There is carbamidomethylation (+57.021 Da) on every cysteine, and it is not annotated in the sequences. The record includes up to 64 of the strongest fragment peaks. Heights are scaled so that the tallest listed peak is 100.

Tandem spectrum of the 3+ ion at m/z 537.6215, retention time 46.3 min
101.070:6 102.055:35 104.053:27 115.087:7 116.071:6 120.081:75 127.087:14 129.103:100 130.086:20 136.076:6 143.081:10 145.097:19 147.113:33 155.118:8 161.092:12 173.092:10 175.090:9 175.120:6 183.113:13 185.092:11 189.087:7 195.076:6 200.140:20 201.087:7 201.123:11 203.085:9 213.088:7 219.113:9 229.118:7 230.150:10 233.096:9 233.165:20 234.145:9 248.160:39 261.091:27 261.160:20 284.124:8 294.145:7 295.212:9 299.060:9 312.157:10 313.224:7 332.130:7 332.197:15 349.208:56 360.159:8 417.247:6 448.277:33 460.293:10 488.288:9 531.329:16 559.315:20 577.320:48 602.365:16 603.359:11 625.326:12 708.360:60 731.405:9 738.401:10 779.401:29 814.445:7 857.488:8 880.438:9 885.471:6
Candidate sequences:
1. AKLFAAETAMEVTTK, confident, 99%
Matched intensity: 81%
Backbone bonds with an ion: 13 of 14
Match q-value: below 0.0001
Protein: Cyclohex-1-ene-1-carbonyl-CoA dehydrogenase (bcd, A0A0B7GY05)
Measured neutral mass: 1609.843 Da
Explained peaks: 129.10 y1-H2O, 120.08 F immonium, 708.36 y6, 349.21 y3, 577.32 y5, 248.16 y2, 102.06 E immonium, 147.11 y1, 448.28 y4, 779.40 y7, 104.05 M immonium, 261.09 ME internal, 233.17 LF-CO internal, 200.14 b2, 130.09 y1-NH3, 261.16 LF internal, 145.10 TA-CO internal, 602.37 b6, 531.33 b5, 332.20 LFA internal, 183.11 b2-NH3, 201.12 VT internal, 143.08 AA internal, 230.15 y2-H2O, 173.09 TA internal, 460.29 b4, 219.11 FA internal, 233.10 ME-CO internal, 880.44 y8, 203.09 AM internal, 175.09 AM-CO internal, 731.41 b7, 295.21 b3-H2O, 360.16 MEV internal, 229.12 EV internal, 814.45 b8-H2O, 201.09 AE internal, 332.13 AME internal, 313.22 b3, 115.09 AA-CO internal, 116.07 y2-NH3²⁺

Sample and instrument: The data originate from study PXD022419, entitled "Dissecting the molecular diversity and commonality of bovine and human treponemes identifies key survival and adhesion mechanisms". Experimental condition: material: cell pellet. Digestion enzyme: trypsin. Note that the instrument was Q Exactive.